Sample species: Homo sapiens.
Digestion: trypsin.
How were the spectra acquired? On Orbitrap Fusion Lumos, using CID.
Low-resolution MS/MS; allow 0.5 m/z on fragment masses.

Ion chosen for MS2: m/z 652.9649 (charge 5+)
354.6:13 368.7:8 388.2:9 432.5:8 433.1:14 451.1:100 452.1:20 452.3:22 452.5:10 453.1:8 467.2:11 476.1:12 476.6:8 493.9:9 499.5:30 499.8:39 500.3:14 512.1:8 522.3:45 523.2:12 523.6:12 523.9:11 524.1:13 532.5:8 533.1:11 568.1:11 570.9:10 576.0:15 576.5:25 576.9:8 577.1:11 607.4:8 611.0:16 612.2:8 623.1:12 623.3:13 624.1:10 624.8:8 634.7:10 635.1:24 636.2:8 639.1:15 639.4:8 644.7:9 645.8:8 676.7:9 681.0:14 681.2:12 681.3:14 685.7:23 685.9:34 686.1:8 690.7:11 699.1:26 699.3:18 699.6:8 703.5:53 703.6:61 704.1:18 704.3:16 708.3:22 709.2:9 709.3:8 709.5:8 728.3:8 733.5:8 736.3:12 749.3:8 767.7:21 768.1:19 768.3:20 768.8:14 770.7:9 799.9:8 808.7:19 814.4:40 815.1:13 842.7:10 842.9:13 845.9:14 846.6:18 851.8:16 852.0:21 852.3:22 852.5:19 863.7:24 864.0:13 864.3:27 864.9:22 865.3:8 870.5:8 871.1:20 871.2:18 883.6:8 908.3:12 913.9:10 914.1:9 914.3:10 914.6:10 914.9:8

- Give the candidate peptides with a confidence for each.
  * [+304.2071]-NGFIQSLK[+304.2071]DDPSQSTNVLGEAK[+304.2071] (prob. 0.99)

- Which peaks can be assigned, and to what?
  451.1 = y1; 452.1 = y1 M+1; 476.1 = b2; 522.3 = y2; 523.2 = y2 M+1; 623.3 = b3; 708.3 = y4; 709.2 = y4 M+1; 736.3 = b4; 768.1 = y12++

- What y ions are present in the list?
  y1, y2, y4 and y12.

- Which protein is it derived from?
  Immunoglobulin G-binding protein A (spa, P38507, Staphylococcus aureus), residues 123 to 144.

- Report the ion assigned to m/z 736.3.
  Identity of m/z 736.3: b4 - the first 4 residues (NGFI), charge 1+.